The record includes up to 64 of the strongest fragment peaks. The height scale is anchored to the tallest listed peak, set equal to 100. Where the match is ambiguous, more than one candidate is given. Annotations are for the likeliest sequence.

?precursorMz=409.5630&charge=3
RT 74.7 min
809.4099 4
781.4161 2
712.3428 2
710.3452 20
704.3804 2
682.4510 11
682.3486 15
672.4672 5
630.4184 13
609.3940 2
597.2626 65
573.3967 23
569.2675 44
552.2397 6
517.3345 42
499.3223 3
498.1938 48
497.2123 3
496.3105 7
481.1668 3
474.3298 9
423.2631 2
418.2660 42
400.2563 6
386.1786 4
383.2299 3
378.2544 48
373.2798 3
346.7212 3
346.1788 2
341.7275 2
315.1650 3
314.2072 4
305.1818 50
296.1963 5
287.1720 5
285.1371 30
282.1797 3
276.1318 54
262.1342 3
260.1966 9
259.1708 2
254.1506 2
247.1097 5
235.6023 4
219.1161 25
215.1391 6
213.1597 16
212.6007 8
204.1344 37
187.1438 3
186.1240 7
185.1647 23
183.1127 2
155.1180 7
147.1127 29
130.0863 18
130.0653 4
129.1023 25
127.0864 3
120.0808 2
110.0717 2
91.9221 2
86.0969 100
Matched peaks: y1 +K 147.1127 | y2 +G 204.1344 | y3 +T 305.1818 | y4 +L 418.2660 | y5 +V 517.3345 | y5^2 259.1708 | y6 +I 630.4184 | b4 498.1938 | b5 +V 597.2626 | b6 +I 710.3452 | b7 +V 809.4099 | y1-H2O 129.1023 | y1-NH3 130.0863 | y2-H2O 186.1240 | y3-H2O 287.1720 | y4-H2O 400.2563 | y5-H2O 499.3223 | b4-NH3 481.1668 | a5 569.2675 | a6 682.3486 | a7 781.4161 | internal-VI-CO 185.1647 | internal-LT-CO 187.1438 | internal-VI 213.1597 | internal-LT 215.1391 | internal-VLT-H2O 296.1963 | internal-VLT 314.2072 | immonium L/I 86.0969
Plausible peptides:
* RDD[Dehydrated]EVIVLTGK [uncertain, 40%]
* RD[Dehydrated]DEVIVLTGK [uncertain, 40%]
* RDDE[Dehydrated]VIVLTGK [outside chance, 10%]
Precursor neutral mass: 1225.667 Da

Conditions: Digested with trypsin. Which instrument and fragmentation? Q Exactive and HCD.